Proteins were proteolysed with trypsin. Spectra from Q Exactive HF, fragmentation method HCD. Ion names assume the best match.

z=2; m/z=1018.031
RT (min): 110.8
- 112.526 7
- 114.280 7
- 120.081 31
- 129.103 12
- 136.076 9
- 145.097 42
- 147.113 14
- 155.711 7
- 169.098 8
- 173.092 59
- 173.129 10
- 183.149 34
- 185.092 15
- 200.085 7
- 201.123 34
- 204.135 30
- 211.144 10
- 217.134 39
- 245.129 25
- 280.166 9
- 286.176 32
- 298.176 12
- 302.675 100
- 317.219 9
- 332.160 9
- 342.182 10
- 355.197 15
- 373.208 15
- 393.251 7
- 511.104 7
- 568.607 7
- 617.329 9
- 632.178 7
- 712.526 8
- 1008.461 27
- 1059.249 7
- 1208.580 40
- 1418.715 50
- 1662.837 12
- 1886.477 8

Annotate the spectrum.
y1 at 147.113; y2 at 204.135; y3 at 317.219; y9 at 1008.461; y11 at 1208.580; y13 at 1418.715; y15 at 1662.837; b2 at 173.092; b3 at 286.176; b4 at 373.208; b6 at 617.329; y1-18 at 129.103; b4-18 at 355.197; a2 at 145.097; int. LS-28 at 173.129; int. PI-28 at 183.149; int. SP at 185.092; int. LS at 201.123; int. PI at 211.144; int. PF-28 at 217.134; int. PF at 245.129; int. LSP-18 at 280.166; int. LSP at 298.176; int. SPF at 332.160; int. PFP at 342.182; imm(F) at 120.081

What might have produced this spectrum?
1. TALSPFPISINTTDMEIGK (confidence 99%)

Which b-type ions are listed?
b2, b3, b4 and b6.

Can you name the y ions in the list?
y1, y2, y3, y9, y11, y13 and y15.

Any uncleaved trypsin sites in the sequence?
Count: 0.